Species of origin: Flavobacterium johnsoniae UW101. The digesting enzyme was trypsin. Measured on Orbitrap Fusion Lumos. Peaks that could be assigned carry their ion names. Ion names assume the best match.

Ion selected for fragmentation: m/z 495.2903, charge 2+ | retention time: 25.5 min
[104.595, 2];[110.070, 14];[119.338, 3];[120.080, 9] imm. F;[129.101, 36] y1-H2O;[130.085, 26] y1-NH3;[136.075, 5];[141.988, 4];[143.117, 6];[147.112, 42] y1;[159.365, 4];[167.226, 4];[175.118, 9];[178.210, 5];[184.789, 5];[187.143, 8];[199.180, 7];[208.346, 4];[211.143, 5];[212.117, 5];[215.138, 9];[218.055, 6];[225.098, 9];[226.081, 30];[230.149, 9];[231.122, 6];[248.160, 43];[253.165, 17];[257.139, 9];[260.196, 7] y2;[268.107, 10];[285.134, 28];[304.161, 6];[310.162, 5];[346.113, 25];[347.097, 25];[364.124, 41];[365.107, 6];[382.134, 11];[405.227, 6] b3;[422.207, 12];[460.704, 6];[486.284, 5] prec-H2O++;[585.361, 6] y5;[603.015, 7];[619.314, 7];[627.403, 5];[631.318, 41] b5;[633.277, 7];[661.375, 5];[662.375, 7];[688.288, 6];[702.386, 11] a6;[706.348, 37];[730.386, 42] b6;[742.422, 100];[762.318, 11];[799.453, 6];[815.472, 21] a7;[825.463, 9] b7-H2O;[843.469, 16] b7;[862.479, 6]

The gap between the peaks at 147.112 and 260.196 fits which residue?
Taking the difference yields 113.084, in agreement with leucine or isoleucine (L/I), residue mass 113.084.

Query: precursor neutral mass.
988.566 Da, which is the difference m/z − 1.00728 multiplied by 2.

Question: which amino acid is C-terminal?
Residue: lysine (K).

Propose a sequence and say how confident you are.
#1 TRFPEVIK, probability 90%

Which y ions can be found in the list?
y1, y2 and y5.

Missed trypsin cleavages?
Count: 1. Location: after R2.

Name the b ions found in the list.
b3, b5, b6 and b7.